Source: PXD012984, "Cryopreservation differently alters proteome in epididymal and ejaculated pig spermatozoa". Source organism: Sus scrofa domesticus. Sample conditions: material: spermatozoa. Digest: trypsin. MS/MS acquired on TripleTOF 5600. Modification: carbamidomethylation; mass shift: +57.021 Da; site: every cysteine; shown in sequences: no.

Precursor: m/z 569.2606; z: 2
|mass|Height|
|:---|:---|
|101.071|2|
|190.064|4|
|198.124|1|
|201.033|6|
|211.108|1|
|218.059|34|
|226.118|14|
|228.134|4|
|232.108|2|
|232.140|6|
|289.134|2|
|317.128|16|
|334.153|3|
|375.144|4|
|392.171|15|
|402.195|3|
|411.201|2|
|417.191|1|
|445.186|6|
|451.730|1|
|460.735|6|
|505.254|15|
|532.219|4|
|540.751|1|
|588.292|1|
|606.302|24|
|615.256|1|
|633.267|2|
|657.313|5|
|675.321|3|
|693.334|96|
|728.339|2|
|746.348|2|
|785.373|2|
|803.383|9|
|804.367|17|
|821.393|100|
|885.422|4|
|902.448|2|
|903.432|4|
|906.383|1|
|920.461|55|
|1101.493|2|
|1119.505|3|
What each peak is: 232.140 (y2), 392.171 (y3), 505.254 (y4), 606.302 (y5), 693.334 (y6), 821.393 (y7), 411.201 (y7 2+), 920.461 (y8), 460.735 (y8 2+), 540.751 (y9 2+), 218.059 (b2), 317.128 (b3), 445.186 (b4), 532.219 (b5), 633.267 (b6), 746.348 (b7), 906.383 (b8), 375.144 (y3-NH3), 588.292 (y5-H2O), 675.321 (y6-H2O), 803.383 (y7-H2O), 804.367 (y7-NH3), 402.195 (y7-H2O 2+), 902.448 (y8-H2O), 903.432 (y8-NH3), 451.730 (y8-H2O 2+), 615.256 (b6-H2O), 728.339 (b7-H2O), 190.064 (a2), 289.134 (a3), 417.191 (a4), 228.134 (VQ internal), 101.071 (Q immonium)
Assignment: GCVQSTLCGR
Confidence in the match: secure
Modified residues: only the fixed ones; Molecular formula: C43H76N16O16S2; Protein match: Sperm acrosome associated 4 (SPACA4, D5K890); Location: 64-73; Order not shown by the fragments: G9-R10